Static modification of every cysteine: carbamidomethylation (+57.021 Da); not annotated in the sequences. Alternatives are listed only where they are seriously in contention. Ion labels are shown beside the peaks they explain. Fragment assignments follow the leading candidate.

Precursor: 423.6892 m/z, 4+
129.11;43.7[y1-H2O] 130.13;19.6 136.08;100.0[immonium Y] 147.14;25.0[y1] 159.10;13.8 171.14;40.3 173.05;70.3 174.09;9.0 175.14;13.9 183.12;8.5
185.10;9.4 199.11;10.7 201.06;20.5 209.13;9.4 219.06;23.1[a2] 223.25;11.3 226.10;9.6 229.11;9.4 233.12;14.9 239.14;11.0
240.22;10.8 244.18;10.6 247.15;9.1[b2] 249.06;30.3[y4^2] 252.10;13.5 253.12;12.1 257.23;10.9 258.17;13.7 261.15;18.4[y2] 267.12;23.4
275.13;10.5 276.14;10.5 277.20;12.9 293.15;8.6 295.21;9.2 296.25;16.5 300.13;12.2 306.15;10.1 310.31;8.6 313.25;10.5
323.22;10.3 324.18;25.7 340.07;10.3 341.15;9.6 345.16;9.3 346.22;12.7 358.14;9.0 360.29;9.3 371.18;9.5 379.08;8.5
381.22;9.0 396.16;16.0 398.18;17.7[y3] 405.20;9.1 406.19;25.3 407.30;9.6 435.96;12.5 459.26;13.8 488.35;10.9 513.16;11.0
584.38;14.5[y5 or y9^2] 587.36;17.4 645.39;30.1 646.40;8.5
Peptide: DMYDKEYYSVHNK, very high
Monoisotopic mass: 1690.7297 Da
Precursor error: -1.2 ppm
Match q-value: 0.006
Protein: Hepatocyte growth factor receptor (MET, P08581)

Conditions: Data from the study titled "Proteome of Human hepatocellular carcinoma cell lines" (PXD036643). Material from Homo sapiens was analysed. The enzyme used for digestion was trypsin. Instrument used: Q Exactive HF. Fragmentation used: HCD. Fragment tolerance: 0.5 m/z.